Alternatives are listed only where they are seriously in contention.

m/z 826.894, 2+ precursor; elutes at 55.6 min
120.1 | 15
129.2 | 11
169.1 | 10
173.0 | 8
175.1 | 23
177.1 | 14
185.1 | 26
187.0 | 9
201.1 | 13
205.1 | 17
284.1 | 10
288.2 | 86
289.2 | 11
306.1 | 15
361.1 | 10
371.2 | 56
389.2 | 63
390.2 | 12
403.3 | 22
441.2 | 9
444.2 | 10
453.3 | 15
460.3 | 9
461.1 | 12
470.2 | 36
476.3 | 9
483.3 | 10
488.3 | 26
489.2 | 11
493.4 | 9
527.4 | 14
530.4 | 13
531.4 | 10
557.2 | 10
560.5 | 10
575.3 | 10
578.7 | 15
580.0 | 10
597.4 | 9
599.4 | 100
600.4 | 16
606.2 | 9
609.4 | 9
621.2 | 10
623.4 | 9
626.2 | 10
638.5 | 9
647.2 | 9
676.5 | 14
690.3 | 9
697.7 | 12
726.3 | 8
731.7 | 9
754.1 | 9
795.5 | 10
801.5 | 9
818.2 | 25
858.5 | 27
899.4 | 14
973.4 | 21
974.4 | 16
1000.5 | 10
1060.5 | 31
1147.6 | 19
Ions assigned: y1 at 175.1, y2 at 288.2, y3 at 403.3, y5 at 599.4, y7 at 801.5, y8 at 858.5, y9 at 973.4, y10 at 1060.5, y11 at 1147.6, b2 at 205.1, b3 at 306.1, b2-H2O at 187.0, b4-H2O at 389.2, b5-H2O at 488.3, b6-H2O at 575.3, a2 at 177.1, immonium F at 120.1, b4-H2O 13C at 390.2, b5-H2O 13C at 489.2, y5 13C at 600.4, y9 13C at 974.4
First choice: GFTTVSSDGSDPVDIR, 0.99
Mods: none; Calculated mass: 1651.7689 Da; Explained intensity: 51%; Backbone bonds with an ion: 11 of 15; Observed mass: 1651.773 Da

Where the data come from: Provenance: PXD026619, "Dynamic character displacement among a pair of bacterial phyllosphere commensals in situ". Organisms in this study: Rhizobium sp. Leaf68 and Sphingomonas sp. Leaf257. Two leaf commensal bacteria, Sphingomonas Leaf257 and Rhizobium Leaf68, were recovered from Arabidopsis phyllosphere after mono- or co-colonization and their proteomes compared. Growth on agar served as a reference to in planta conditions. The aim was to test whether co-occurrence shifts proteome allocation. The digest was prepared with trypsin. Fragmentation: HCD; instrument: Orbitrap Fusion. Expect fragment mass errors of up to 0.5 m/z.